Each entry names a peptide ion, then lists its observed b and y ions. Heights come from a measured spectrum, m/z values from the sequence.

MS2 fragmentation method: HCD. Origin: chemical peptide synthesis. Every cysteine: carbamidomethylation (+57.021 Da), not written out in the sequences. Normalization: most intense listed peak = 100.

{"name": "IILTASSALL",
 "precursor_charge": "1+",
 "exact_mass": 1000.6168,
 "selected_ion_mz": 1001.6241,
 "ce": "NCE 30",
 "moz": [227.175,340.259,441.307,512.344,599.376,686.408,757.445,870.529],
 "int": [100,41,30,32,16,7,28,9],
 "ion": ["b2","b3","b4","b5","b6","b7","b8","b9"]}

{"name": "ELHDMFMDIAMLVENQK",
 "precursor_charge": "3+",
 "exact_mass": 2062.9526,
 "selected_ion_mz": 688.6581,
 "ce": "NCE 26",
 "moz": [147.113,275.171,365.708,380.193,389.214,431.229,466.747,495.220,510.202,518.257,566.744,602.262,617.325,626.260,667.783,724.325,730.409,773.329,861.450,904.369,932.487,1019.396,1045.571,1132.480,1160.598,1203.517,1334.558,1447.642],
 "int": [4,4,7,2,24,12,4,2,29,43,29,42,100,5,12,6,74,12,59,7,39,68,2,21,3,41,15,2],
 "ion": ["y1","y2","y6++","b3","y3","y7++","y8++","b4","b8++","y4","b9++","b10++","y5","b5","b11++","b12++","y6","b6","y7","b7","y8","b8","y9","b9","y10","b10","b11","b12"]}

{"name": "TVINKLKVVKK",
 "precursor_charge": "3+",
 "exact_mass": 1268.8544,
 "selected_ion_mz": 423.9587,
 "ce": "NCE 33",
 "moz": [147.113,201.123,275.208,357.765,374.276,421.813,473.345,478.834,535.376,584.911,601.440,714.524,797.524,842.619,956.661],
 "int": [69,58,39,2,26,21,33,89,100,15,48,60,3,40,27],
 "ion": ["y1","b2","y2","y6++","y3","y7++","y4","y8++","y9++","y10++","y5","y6","b7","y7","y8"]}

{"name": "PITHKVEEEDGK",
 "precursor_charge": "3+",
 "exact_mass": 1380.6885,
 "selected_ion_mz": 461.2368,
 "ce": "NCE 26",
 "moz": [147.113,204.134,211.144,289.176,312.192,319.161,338.711,403.182,403.232,448.204,449.251,467.230,532.275,535.759,577.346,586.283,589.788,618.299,642.825,676.414,706.289,805.357,933.452],
 "int": [4,41,16,17,4,6,12,2,3,4,3,7,4,19,2,100,45,4,38,2,20,22,14],
 "ion": ["y1","y2","b2","b5++","b3","y3","b6++","y7++","b7++","y4","b4","y8++","b9++","y9++","b5","y10++","b10++","b11++","y11++","b6","y6","y7","y8"]}

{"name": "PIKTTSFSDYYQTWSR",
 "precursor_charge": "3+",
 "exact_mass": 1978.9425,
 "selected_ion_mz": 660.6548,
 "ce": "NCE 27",
 "moz": [175.119,211.144,262.151,339.172,339.239,420.704,431.737,440.287,448.230,489.251,502.235,541.334,549.278,570.782,652.314,677.337,716.343,766.867,775.435,840.400,862.467,885.410,903.423,941.952,977.494,1003.463,1118.490,1140.557,1205.522,1303.620],
 "int": [11,8,16,4,4,7,4,2,30,39,5,4,83,17,10,100,5,2,11,75,8,19,2,4,28,18,12,20,11,5],
 "ion": ["y1","b2","y2","y5++","b3","y6++","b8++","b4","y3","b9++","y7++","b5","y4","b10++","b11++","y5","b12++","b13++","b7","y6","b8","y14++","b15++","y15++","b9","y7","y8","b10","y9","b11"]}

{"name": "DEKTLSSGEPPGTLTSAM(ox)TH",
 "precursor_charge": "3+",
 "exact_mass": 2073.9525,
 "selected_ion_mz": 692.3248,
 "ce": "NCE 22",
 "moz": [474.219,475.197,516.245,522.746,562.229,564.771,571.272,587.304,650.307,663.277,674.336,706.849,757.373,761.368,776.361,877.408,934.430,947.432,1031.483,1128.535],
 "int": [3,2,3,5,4,100,1,2,3,9,2,2,2,1,4,2,2,27,8,2],
 "ion": ["b4","y4","y10++","b10++","y5","y11++","b11++","b5","b13++","y6","b6","b14++","b15++","b7","y7","y8","y9","b9","y10","y11"]}

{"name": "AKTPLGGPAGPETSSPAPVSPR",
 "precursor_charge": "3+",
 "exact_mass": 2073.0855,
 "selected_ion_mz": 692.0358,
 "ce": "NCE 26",
 "moz": [200.139,272.172,278.166,301.187,313.685,359.204,362.211,405.727,458.272,511.324,538.790,555.325,589.314,612.815,625.367,626.362,632.830,641.325,676.346,676.844,723.415,724.873,725.370,753.881,760.391,782.392,793.457,810.447,850.478,887.460,897.479,937.984,998.527,1076.573,1177.621,1224.622,1264.653,1351.685,1352.680,1519.775],
 "int": [6,2,15,5,1,4,28,8,1,2,3,35,7,5,2,9,6,3,14,9,100,1,2,2,4,2,5,20,6,5,12,3,6,5,2,1,4,9,6,2],
 "ion": ["b2","y2","y5++","b3","y6++","y3","y7++","y8++","y4","b5","b12++","y5","b13++","y12++","b7","y6","b14++","y13++","b15++","y14++","y7","b16++","y15++","y16++","b17++","y17++","b9","y8","b10","y19++","y9","y20++","y10","b12","b13","y12","b14","b15","y14","b17"]}

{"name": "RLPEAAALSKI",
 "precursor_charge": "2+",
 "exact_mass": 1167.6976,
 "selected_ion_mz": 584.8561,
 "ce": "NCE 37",
 "moz": [132.102,260.197,270.192,284.166,319.685,347.229,355.203,455.261,460.313,496.288,531.350,567.325,638.362,709.399,822.483,909.515,1037.610],
 "int": [9,25,6,2,7,11,4,2,2,12,1,18,44,100,52,53,4],
 "ion": ["y1","y2","b2","b5++","b6++","y3","b7++","b9++","y4","b4","y5","b5","b6","b7","b8","b9","b10"]}

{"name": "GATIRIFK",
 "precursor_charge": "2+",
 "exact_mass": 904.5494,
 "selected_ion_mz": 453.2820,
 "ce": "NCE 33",
 "moz": [129.066,147.113,230.114,250.153,294.181,306.695,338.729,389.253,407.265,424.771,499.299,563.366,612.383,676.450,759.451,777.498],
 "int": [24,53,17,3,23,2,4,47,7,21,51,18,29,47,38,100],
 "ion": ["b2","y1","b3","b5++","y2","b6++","y5++","y6++","y3","y7++","b5","y4","b6","y5","b7","y6"]}